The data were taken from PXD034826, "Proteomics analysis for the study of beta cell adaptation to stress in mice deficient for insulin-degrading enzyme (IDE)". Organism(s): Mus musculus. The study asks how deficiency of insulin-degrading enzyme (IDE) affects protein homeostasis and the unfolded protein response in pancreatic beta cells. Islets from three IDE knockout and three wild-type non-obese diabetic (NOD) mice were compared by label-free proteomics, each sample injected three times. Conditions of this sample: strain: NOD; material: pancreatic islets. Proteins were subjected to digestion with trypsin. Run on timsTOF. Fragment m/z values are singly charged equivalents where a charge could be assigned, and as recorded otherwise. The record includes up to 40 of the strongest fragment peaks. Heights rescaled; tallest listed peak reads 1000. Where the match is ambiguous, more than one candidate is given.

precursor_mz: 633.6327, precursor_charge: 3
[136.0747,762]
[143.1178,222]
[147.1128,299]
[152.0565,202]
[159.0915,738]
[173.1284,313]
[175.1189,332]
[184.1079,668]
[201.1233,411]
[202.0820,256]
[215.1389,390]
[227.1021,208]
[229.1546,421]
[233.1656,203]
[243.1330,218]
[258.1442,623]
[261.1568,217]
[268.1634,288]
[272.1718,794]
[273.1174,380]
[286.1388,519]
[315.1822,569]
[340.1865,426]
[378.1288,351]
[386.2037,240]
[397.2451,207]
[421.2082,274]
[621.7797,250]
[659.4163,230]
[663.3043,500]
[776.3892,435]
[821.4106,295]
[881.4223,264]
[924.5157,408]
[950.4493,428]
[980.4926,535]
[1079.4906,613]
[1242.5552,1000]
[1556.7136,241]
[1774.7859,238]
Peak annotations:
y1 +R: 175.12
y2 +P: 272.17
y6: 821.41
y7 +E: 950.45
y8 +E: 1079.49
y9 +Y: 1242.56
y9 2+: 621.78
y12 +NSI: 1556.71
a2: 315.18
immonium Y: 136.07
immonium W: 159.09
Candidate sequences:
1. (cam)-VWNSIYEENC(cam)FKPR - likely
Precursor neutral mass: 1897.876 Da